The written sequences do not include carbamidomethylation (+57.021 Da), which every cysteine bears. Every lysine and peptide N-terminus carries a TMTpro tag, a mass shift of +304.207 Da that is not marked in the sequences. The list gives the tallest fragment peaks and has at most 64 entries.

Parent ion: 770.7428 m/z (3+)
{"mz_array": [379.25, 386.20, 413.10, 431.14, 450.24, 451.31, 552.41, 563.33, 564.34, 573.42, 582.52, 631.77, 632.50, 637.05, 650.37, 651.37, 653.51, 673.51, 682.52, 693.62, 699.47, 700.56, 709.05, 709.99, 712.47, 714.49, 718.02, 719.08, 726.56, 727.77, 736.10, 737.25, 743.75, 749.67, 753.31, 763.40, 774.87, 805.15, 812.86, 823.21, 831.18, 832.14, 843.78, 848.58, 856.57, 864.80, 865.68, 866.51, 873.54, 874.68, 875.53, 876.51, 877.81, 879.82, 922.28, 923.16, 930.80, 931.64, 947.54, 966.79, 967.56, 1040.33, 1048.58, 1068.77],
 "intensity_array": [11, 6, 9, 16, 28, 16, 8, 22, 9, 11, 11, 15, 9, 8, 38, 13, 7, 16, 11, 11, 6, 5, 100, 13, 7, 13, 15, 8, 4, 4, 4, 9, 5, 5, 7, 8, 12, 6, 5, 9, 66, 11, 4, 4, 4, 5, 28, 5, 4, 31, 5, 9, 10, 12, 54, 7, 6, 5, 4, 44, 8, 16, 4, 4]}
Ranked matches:
- DGPSAGCTIVTALLSLAM[Oxidation]GR (0.90)
Modified residues: oxidation on M18; Elemental formula: C91[13C]7H169N25[15N]2O32S2; Backbone bonds with an ion: 10 of 19; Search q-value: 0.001; Taxon: Homo sapiens; Order not fixed by the main ion series: D1-V10
Annotated peaks:
* 379.25 = y3
* 450.24 = y4
* 563.33 = y5
* 564.34 = y5 isotope
* 631.77 = b10²⁺
* 650.37 = y6
* 651.37 = y6 isotope
* 682.52 = b11²⁺
* 709.05 = b12-H2O²⁺
* 714.49 = b5-H2O
* 718.02 = b12²⁺
* 763.40 = y7
* 774.87 = b13²⁺
* 831.18 = b14²⁺
* 865.68 = b15-H2O²⁺
* 874.68 = b15²⁺
* 876.51 = y8
* 922.28 = b16-H2O²⁺
* 947.54 = y9
* 966.79 = b17²⁺
* 1040.33 = b18²⁺
* 1048.58 = y10
* 1068.77 = b19²⁺

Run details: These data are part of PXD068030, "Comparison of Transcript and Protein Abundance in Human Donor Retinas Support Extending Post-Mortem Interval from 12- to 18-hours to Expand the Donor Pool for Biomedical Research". Sample from Homo sapiens. Sample conditions: material: retina (macular punch inferior to fovea); mixed in multiplex: post-mortem interval 12 h and 18 h, 7 donors; fraction: high pH fraction 40% acetonitrile. Peptides were produced with trypsin as the protease. Fragment spectra were generated by CID and measured on Orbitrap Eclipse. Fragments were measured at unit resolution, so match them within 0.5 m/z.